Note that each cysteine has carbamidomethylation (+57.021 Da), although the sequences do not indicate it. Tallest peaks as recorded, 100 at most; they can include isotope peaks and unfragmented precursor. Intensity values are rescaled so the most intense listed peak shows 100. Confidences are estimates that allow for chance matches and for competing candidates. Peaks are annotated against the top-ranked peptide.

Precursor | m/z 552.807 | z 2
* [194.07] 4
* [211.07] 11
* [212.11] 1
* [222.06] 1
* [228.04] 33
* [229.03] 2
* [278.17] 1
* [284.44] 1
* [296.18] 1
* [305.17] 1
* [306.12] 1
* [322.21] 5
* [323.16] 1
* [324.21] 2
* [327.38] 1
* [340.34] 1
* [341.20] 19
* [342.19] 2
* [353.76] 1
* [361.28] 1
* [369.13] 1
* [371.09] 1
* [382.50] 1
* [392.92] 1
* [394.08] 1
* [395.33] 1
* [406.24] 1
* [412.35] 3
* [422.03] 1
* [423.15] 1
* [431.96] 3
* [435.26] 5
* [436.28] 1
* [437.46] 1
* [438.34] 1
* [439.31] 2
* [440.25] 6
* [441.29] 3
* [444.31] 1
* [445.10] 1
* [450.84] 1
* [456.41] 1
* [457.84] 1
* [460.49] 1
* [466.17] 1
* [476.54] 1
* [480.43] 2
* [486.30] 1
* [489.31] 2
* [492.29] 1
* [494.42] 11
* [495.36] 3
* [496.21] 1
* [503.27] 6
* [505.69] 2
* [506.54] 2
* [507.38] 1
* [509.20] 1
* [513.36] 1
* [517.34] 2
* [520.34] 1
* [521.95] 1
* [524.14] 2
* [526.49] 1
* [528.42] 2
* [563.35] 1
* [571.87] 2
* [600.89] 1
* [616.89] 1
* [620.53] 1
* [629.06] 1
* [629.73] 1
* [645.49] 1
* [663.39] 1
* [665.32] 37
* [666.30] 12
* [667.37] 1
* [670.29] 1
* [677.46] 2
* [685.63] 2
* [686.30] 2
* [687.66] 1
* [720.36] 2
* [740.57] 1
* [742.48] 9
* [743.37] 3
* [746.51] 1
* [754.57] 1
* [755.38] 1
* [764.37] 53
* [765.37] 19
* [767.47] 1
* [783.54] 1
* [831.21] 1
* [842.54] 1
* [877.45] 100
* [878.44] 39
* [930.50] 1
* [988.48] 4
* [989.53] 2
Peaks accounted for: 211.07 -> b2-NH3, 228.04 -> b2, 322.21 -> y2, 324.21 -> b3-NH3, 341.20 -> b3, 412.35 -> a4, 435.26 -> y3, 436.28 -> y3 M+1, 440.25 -> b4, 494.42 -> y8-H2O 2+, 503.27 -> y8 2+, 665.32 -> y5, 666.30 -> y5 M+1, 764.37 -> y6, 877.45 -> y7, 878.44 -> y7 M+1, 988.48 -> y8-NH3, 989.53 -> y8-NH3 M+1
Suggested sequence: VQLVDDLFR [almost certain]
Elemental formula: C50H81N13O15; Theoretical neutral mass: 1103.5975 Da; Matched intensity: 73%; Cleavages seen: 6 of 8; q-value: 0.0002; Neutral mass: 1103.599 Da

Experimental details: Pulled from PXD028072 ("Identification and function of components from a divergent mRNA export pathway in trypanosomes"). This one is from Trypanosoma cruzi Dm28c. The sample: strain: Dm28c; genotype: wild type. The proteins had been digested by trypsin. MS/MS acquired on LTQ Orbitrap XL ETD. Expect fragment mass errors of up to 0.5 m/z.